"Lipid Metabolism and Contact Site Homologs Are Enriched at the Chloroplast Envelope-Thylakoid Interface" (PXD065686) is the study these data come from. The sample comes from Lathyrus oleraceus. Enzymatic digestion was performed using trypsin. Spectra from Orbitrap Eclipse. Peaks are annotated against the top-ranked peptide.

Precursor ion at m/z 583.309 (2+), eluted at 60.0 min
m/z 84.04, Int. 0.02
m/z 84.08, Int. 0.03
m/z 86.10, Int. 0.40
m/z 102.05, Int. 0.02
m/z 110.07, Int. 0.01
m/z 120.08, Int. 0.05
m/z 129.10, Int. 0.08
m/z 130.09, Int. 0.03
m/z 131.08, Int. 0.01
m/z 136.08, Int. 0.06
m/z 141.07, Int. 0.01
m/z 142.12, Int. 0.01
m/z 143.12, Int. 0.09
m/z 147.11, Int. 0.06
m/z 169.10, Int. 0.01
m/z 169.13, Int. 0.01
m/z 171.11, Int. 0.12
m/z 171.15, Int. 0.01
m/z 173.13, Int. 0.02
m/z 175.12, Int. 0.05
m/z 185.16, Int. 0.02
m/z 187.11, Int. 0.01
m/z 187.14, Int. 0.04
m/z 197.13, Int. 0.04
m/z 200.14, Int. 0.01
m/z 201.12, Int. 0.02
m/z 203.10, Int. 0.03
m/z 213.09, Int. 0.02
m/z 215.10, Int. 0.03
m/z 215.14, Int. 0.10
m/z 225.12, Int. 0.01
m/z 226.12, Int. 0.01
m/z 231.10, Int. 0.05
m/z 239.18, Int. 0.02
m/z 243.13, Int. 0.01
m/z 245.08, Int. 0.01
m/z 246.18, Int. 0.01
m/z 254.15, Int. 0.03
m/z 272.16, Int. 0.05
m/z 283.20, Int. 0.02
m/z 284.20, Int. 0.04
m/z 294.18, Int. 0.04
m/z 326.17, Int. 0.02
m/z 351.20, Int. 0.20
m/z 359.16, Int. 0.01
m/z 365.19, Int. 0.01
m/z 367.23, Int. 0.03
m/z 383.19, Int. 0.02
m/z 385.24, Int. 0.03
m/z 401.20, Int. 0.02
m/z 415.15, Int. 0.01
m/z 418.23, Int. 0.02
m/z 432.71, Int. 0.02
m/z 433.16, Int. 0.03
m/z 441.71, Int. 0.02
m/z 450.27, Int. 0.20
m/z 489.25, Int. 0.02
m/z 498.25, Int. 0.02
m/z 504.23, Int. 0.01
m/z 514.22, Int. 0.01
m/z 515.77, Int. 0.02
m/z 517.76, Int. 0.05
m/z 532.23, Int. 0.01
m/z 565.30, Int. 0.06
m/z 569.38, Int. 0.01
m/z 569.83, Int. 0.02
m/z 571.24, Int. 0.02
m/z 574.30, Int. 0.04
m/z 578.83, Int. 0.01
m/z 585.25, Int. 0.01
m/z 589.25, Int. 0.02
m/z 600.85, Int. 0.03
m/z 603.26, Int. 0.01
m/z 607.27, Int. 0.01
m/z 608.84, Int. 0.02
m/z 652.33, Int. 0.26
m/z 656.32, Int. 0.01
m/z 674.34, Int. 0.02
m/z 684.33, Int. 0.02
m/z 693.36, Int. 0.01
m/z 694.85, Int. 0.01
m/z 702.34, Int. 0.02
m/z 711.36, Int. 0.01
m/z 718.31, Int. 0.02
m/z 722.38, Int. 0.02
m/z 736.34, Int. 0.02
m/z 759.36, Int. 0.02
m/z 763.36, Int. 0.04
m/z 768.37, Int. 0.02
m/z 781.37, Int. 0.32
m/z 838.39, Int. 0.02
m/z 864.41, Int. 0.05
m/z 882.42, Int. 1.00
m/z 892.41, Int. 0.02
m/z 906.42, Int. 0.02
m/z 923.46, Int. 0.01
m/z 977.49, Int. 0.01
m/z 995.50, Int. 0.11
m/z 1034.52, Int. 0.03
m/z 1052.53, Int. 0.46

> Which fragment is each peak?
- 147.11: y1
- 294.18: y2
- 351.20: y3
- 450.27: y4
- 565.30: y5
- 652.33: y6
- 781.37: y7
- 882.42: y8
- 441.71: y8(2+)
- 995.50: y9
- 498.25: y9(2+)
- 1052.53: y10
- 171.11: b2
- 284.20: b3
- 385.24: b4
- 129.10: y1-H2O
- 130.09: y1-NH3
- 763.36: y7-H2O
- 864.41: y8-H2O
- 432.71: y8-H2O(2+)
- 977.49: y9-H2O
- 489.25: y9-H2O(2+)
- 1034.52: y10-H2O
- 517.76: y10-H2O(2+)
- 367.23: b4-H2O
- 143.12: a2
- 574.30: p-H2O(2+)
- 187.11: internal DV-CO
- 187.14: internal IT-CO
- 197.13: internal IT-H2O
- 203.10: internal TE-CO
- 213.09: internal TE-H2O
- 215.10: internal DV
- 215.14: internal IT
- 231.10: internal TE
- 254.15: internal GIT-H2O
- 272.16: internal GIT
- 359.16: internal SDVG
- 401.20: internal GITE
- 433.16: internal TESD
- 84.04: immonium E-H2O
- 84.08: immonium K-NH3
- 86.10: immonium L/I
- 102.05: immonium E
- 120.08: immonium F

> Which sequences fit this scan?
IGITESDVGFK
How sure: 99%

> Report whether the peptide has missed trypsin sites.
No site was missed.